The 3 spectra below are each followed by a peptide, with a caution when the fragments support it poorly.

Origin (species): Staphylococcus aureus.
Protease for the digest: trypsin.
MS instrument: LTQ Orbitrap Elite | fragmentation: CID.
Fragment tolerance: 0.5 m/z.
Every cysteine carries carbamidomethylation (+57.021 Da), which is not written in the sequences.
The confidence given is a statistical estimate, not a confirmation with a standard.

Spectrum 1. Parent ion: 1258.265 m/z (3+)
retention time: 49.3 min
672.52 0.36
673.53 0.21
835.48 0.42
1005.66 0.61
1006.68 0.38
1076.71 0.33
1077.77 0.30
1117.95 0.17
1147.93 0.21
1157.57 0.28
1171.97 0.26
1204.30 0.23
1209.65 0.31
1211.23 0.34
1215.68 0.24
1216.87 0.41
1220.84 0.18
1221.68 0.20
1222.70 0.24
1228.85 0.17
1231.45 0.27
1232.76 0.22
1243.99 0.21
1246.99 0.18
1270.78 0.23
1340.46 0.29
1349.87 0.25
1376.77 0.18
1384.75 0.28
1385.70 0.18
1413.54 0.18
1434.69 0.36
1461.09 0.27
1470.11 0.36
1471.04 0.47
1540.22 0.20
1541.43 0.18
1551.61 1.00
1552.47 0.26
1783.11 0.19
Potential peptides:
1) ATRAEASDVANAIYDGTDAVM[Oxidation]LSGETAAGLYPEEAVK (prob. 90%)
Labelled peaks: [(672.52, "y(6)"), (673.53, "y(6) iso1"), (835.48, "y(7)"), (1005.66, "y(9)"), (1006.68, "y(9) iso1"), (1076.71, "y(10)"), (1157.57, "b(12)"), (1270.78, "b(13)"), (1340.46, "b(27)-H2O++"), (1384.75, "b(28)++"), (1413.54, "b(29)++"), (1434.69, "y(14)"), (1470.11, "b(30)++"), (1551.61, "b(31)++")]

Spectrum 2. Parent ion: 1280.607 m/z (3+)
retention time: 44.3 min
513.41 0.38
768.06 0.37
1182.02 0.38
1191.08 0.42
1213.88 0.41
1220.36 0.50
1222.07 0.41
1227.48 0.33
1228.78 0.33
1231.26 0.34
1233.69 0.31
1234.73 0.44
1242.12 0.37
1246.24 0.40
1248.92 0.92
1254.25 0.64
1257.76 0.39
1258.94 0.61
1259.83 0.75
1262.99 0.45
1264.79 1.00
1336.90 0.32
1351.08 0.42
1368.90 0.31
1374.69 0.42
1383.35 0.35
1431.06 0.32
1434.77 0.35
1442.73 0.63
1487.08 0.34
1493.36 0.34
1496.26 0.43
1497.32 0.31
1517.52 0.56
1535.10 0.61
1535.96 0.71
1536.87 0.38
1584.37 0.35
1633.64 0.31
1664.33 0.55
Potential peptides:
1) AAEESREQIEDAIQGADM[Oxidation]VFVTSGM[Oxidation]GGGTGTGAAPVVAK (prob. 60%)
Labelled peaks: [(513.41, "y(5)"), (1233.69, "y(37)+++"), (1442.73, "b(13)"), (1664.33, "b(34)++")]

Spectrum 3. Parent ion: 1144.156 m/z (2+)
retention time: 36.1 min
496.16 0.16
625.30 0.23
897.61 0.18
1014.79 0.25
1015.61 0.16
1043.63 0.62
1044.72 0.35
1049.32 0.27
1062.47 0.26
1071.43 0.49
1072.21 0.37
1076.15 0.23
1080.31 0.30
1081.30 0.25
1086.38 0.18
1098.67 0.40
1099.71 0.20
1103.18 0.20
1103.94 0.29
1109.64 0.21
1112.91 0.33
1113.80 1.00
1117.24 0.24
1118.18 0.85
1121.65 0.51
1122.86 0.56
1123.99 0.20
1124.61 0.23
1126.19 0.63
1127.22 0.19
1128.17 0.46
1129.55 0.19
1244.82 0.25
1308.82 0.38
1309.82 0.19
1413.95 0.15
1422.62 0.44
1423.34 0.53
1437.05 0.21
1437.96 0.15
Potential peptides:
1) [Gln->pyro-Glu]-QTALVELLKHKPKATEEQLK (prob. 90%)
Labelled peaks: [(496.16, "b(5)"), (625.30, "b(6)"), (1014.79, "b(18)++"), (1043.63, "y(9)"), (1044.72, "y(9) iso1"), (1071.43, "b(19)++"), (1098.67, "b(10)-H2O"), (1244.82, "b(11)"), (1308.82, "y(11)"), (1309.82, "y(11) iso1"), (1437.05, "y(12)"), (1437.96, "y(12) iso1")]